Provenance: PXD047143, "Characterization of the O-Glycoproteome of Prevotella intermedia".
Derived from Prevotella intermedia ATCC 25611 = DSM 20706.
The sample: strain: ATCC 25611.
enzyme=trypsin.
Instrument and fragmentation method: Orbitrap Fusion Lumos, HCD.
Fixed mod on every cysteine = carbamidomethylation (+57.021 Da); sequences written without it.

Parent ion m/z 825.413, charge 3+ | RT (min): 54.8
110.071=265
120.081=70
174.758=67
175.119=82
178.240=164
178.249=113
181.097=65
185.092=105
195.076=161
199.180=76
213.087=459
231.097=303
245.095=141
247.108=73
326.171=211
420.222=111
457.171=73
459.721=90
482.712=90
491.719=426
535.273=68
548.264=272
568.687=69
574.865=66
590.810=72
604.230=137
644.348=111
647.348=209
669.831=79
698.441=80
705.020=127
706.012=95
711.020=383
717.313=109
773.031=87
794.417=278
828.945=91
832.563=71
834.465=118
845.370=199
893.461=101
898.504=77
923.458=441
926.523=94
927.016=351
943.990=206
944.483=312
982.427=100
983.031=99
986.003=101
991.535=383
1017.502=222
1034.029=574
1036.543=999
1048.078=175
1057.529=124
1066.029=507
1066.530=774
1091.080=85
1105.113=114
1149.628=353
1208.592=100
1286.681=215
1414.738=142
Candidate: ETLPM(+15.99)TEEIQHIIEFVQASSR (confident)
Neutral mass: 2473.217 Da
Peak assignments: 110.07 (Imm-H), 120.08 (Imm-F), 175.12 (y_1), 213.09 (b_2-H2O), 231.10 (b_2), 245.10 (int(PM(+15.99))), 326.17 (b_3-H2O), 420.22 (y_4), 604.23 (int(PM(+15.99)TEE)), 647.35 (y_6), 711.02 (y_18^3), 717.31 (int(PM(+15.99)TEEI)), 794.42 (y_7), 828.95 (y_14^2), 893.46 (y_15^2), 923.46 (y_8), 943.99 (y_16^2), 1017.50 (y_17^2), 1034.03 (y_18-CH4SO^2), 1036.54 (y_9), 1066.03 (y_18^2), 1066.53 (y_18^2 isotope), 1149.63 (y_10), 1286.68 (y_11), 1414.74 (y_12)